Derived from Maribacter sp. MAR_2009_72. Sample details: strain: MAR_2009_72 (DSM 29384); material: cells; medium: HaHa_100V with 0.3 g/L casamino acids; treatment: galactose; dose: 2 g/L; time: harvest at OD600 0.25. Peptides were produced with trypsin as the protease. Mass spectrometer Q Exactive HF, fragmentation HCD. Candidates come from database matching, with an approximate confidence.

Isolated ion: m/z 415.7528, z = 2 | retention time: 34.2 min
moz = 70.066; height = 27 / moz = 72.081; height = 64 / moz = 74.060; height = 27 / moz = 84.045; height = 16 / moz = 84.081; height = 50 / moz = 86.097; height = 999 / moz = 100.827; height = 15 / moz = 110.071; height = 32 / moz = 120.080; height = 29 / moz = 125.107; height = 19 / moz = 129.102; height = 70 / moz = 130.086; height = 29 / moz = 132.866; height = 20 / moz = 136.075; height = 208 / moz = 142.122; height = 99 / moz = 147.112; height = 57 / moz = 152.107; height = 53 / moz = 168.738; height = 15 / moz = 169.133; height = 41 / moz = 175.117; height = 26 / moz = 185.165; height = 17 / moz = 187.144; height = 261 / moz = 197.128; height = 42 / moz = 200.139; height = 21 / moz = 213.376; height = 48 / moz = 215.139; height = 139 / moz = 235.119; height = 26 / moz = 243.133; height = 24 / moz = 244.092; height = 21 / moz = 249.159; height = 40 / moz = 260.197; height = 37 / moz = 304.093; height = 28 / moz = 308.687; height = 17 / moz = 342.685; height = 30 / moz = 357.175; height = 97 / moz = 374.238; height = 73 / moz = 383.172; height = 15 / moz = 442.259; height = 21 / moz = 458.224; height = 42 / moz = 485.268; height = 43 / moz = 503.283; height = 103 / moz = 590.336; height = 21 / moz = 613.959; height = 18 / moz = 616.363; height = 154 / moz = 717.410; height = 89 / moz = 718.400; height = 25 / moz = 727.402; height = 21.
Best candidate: LTIENIK
Assignment confidence: 0.98
Mods: none
Elemental formula: C37H67N9O12
Precursor error: +0.2 ppm
Backbone bonds with an ion: 6 of 6
Measured neutral mass: 829.491 Da
Residues whose order the peaks leave open: none
Fragment assignments:
  74.060 immonium T
  84.045 immonium E-18
  84.081 immonium K-17
  86.097 immonium L/I
  129.102 y1-18
  130.086 y1-17
  147.112 y1
  187.144 a2
  197.128 b2-18
  215.139 b2
  243.133 IE internal
  244.092 EN internal
  260.197 y2
  308.687 y5^2
  357.175 IEN internal
  374.238 y3
  458.224 TIEN internal
  485.268 y4-18
  503.283 y4
  616.363 y5
  717.410 y6